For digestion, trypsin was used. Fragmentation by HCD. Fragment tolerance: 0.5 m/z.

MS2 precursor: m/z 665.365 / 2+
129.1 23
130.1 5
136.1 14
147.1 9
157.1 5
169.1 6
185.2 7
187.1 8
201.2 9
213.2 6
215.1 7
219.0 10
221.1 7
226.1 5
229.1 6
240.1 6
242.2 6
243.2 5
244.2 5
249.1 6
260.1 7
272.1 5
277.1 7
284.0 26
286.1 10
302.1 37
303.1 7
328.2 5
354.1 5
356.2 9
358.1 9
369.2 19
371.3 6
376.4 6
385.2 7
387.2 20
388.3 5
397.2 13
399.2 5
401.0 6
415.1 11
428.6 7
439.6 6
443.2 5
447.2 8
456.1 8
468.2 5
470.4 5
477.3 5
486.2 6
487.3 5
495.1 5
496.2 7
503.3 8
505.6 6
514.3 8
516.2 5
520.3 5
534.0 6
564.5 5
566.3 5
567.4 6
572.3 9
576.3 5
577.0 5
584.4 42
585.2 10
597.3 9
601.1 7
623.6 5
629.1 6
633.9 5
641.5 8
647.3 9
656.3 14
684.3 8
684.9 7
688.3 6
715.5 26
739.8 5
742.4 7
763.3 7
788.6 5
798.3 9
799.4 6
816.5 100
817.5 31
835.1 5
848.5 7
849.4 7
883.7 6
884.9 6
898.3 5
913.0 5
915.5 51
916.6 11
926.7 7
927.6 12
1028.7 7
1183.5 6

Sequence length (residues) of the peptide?
12 residues in total.

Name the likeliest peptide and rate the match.
EGDLVTMPRLAK - 99%

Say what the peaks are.
129.1 [y1-H2O], 147.1 [y1], 169.1 [b2-H2O], 187.1 [b2], 201.2 [y2-NH3], 284.0 [b3-H2O], 302.1 [b3], 358.1 [y6 2+], 387.2 [a4], 397.2 [b4-H2O], 415.1 [b4], 470.4 [y4-NH3], 486.2 [a5], 487.3 [y4], 496.2 [b5-H2O], 514.3 [b5], 567.4 [y5-NH3], 572.3 [y10 2+], 584.4 [y5], 585.2 [y5 iso1], 597.3 [b6-H2O], 656.3 [prec-H2O 2+], 715.5 [y6], 816.5 [y7], 817.5 [y7 iso1], 915.5 [y8], 916.6 [y8 iso1], 1183.5 [b11]

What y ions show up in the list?
y1, y4, y5, y6, y7, y8 and y10.

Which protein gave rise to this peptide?
Glutathione hydrolase 1 proenzyme (GGT1, P20735), residues 203 to 214; it is shared, with other genes numbering 5.

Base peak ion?
For m/z 816.5, the assignment is y7: the last 7 residues (TMPRLAK), charge 1+.

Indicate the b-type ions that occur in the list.
b2, b3, b4, b5 and b11.